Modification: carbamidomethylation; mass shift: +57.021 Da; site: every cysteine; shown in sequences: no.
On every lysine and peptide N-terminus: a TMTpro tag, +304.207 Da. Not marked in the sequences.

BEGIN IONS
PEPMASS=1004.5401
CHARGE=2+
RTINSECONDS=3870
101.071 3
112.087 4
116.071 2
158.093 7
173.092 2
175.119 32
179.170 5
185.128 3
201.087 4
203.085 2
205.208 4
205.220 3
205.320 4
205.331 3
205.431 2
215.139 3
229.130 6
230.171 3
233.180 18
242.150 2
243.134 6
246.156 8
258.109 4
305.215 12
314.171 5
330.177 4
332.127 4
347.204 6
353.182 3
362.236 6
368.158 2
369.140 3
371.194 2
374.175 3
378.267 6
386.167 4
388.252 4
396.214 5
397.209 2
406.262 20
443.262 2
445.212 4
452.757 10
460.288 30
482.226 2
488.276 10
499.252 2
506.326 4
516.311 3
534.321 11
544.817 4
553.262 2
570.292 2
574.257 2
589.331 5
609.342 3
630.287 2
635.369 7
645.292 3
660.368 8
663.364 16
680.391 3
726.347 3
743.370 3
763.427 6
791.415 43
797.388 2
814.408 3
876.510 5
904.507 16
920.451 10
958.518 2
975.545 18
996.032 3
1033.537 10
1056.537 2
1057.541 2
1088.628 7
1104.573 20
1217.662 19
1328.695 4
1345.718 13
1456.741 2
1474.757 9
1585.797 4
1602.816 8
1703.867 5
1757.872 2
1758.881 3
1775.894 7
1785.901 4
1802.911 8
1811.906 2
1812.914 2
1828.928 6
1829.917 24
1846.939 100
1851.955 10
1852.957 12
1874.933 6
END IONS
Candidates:
* TQEQLALEMAELTAR, 99%
Modified residues: only the fixed ones
Formula: C79[13C]7H147N21[15N]2O29S
Calculated mass: 2007.0631 Da
Precursor error: +1.3 ppm
Matched intensity: 59%
Backbone bonds with an ion: 14 of 14
Taxon: Homo sapiens
Stretches of unproven order: none
What each peak is: 791.415 b_4; 175.119 y_1; 460.288 y_4; 1104.573 y_10; 406.262 b_1; 1217.662 b_8; 975.545 b_6; 663.364 b_3; 904.507 b_5; 1345.718 y_12; 305.215 cleaved tag; 534.321 b_2; 920.451 y_8; 1033.537 y_9; 1474.757 y_13; 1602.816 y_14; 246.156 y_2; 660.368 y_6; 1088.628 b_7; 635.369 a_3; 158.093 y_1-NH3; 243.134 int LE; 347.204 y_3; 763.427 a_4; 229.130 y_2-NH3; 378.267 a_1; 876.510 a_5; 314.171 int ALE; 589.331 y_5; 258.109 int QE; 1328.695 y_12-NH3; 1585.797 y_14-NH3; 332.127 int EMA; 112.087 R-NH3 immonium; 386.167 int QEQ; 201.087 int AE; 330.177 y_3-NH3; 506.326 a_2; 445.212 int ALEM; 185.128 int LA; 101.071 Q immonium; 516.311 b_2-H2O; 215.139 int LT; 996.032 parent-NH3++; 374.175 int LEM; 353.182 int EQL-H2O; 173.092 int TA; 443.262 y_4-NH3; 1456.741 y_13-H2O; 242.150 int QL; 203.085 int MA; 368.158 int QEQ-H2O; 958.518 b_6-NH3; 371.194 int EQL; 499.252 int QEQL

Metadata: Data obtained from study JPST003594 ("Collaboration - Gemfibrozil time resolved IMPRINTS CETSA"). Source species: Homo sapiens. The sample: strain: PC3; fraction: 5. The digesting enzyme was trypsin. Recorded with HCD fragmentation (instrument: Q Exactive).